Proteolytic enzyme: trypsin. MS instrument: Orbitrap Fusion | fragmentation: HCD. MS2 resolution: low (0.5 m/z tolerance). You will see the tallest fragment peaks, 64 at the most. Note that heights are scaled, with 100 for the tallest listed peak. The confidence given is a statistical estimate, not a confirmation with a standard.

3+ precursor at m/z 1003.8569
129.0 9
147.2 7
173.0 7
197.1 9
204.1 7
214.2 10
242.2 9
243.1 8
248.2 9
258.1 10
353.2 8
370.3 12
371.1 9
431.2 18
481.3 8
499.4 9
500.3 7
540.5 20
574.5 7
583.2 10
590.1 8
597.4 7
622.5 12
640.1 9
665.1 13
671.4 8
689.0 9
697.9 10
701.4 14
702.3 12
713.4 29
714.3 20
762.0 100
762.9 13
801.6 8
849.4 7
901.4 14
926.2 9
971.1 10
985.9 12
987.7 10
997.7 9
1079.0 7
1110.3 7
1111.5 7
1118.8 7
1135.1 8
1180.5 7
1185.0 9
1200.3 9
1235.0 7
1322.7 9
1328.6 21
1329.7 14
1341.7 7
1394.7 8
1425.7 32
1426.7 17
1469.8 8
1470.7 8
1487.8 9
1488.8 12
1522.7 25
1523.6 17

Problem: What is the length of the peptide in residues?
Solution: It has 25 residues.

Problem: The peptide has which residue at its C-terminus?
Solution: Lysine, symbol K.

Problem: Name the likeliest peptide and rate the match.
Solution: QLQQLEKELETFPPPEDLHDKFVTK
Conf.: 99%
Next best: none

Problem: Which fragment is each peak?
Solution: 147.2 y1, 248.2 y2, 622.5 y5, 987.7 y8, 1328.6 y11, 665.1 y11^2, 1425.7 y12, 713.4 y12^2, 1522.7 y13, 762.0 y13^2, 1200.3 y20^2, 242.2 b2, 370.3 b3, 997.7 b8, 499.4 b8^2, 1487.8 b12, 129.0 y1-H2O, 353.2 b3-NH3, 481.3 b4-NH3, 1322.7 b11-H2O, 1469.8 b12-H2O, 214.2 a2, 1329.7 y11 13C, 1426.7 y12 13C, 1523.6 y13 13C

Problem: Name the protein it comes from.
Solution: Protein diaphanous homolog 3 (DIAPH3, Q9NSV4), residues 928 to 952.

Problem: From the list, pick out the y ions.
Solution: y1, y2, y5, y8, y11, y12, y13 and y20.

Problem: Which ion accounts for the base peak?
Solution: Peak at m/z 762.0, assigned y13^2: the last 13 residues (PPPEDLHDKFVTK), charge 2+.